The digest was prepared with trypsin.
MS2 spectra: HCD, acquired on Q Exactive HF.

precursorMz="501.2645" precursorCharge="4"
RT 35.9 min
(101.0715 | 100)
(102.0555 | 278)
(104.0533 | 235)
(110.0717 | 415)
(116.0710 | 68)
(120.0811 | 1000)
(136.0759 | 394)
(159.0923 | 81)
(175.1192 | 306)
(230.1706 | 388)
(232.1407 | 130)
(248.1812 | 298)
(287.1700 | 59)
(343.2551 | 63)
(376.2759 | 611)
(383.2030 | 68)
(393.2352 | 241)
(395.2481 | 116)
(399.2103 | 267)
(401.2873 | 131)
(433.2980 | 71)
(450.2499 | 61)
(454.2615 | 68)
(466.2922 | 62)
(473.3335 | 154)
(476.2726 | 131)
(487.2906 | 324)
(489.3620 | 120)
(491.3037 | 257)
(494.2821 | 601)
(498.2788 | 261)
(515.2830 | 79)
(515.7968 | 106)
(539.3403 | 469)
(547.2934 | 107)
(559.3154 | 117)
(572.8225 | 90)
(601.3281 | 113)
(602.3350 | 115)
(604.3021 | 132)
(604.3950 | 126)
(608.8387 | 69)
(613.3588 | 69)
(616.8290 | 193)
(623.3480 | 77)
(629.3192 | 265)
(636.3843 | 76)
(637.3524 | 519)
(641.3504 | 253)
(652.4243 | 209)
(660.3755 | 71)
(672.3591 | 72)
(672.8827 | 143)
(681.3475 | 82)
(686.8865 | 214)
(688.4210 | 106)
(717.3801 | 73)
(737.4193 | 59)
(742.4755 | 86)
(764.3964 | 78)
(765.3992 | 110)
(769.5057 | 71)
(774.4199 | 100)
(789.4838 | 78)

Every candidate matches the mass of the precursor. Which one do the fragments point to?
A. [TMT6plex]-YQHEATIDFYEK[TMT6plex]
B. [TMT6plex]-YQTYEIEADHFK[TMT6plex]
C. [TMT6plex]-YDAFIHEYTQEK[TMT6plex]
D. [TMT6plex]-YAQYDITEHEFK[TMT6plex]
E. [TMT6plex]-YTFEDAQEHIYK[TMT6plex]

Best fit: E

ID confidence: secure
Ions assigned:
imm Q 101.07
imm E 102.06
imm H 110.07
imm F 120.08
imm Y 136.08
tag ion 230.17
y1 376.28
b1 393.24
y4^2 395.25
a2 466.29
b2-18 476.27
b2 494.28
y6-17^2 515.28
y2 539.34
y7^2 559.32
a3 613.36
y8^2 616.83
b3 641.35
y3 652.42
y9^2 681.35
y4 789.48